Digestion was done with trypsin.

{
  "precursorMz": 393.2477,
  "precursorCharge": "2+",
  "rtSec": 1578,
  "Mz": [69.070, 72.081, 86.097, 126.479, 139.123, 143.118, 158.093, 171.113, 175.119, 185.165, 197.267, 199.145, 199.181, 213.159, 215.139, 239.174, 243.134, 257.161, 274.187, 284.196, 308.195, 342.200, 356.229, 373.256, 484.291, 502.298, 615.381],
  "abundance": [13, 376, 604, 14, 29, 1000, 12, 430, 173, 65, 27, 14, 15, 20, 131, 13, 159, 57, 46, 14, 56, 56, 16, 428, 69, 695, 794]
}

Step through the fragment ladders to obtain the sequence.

Precursor m/z 393.2477 at 2+ works out to 784.481 Da neutral mass.

y series (read from the C-terminus; start 19.018, water plus a proton):
y1 175.119: +156.101 = R
y2 274.187: +99.068 = V
y3 373.256: +99.069 = V
y4 502.298: +129.042 = E
y5 615.381: +113.083 = L/I
Final y -> MH+: 170.11 = maybe A + V, or G + L/I; order not shown

Reading from the N-terminal end, the b series starts at a proton (1.007):
b2 171.113: +170.106 = maybe A + V, or G + L/I; order not shown
b3 284.196: +113.083 = L/I

Result: [170.106 Da]LEVVR, incomplete where a mass is shown. I and L are not distinguished.

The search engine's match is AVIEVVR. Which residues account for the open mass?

AV weighs 170.106, for the gap of 170.106.
Whole peptide: calculated 784.481 Da, measured 784.481.

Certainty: high, 99%
Identified fragments: y1 175.119; y2 274.187; y3 373.256; y4 502.298; y5 615.381; y5²⁺ 308.195; b2 171.113; b3 284.196; y1-NH3 158.093; y2-NH3 257.161; y3-NH3 356.229; y4-H2O 484.291; a2 143.118; internal VI-CO 185.165; internal VV 199.145; internal VI 213.159; internal IE-CO 215.139; internal IE 243.134; internal VIE 342.200; imm. V 72.081; imm. L/I 86.097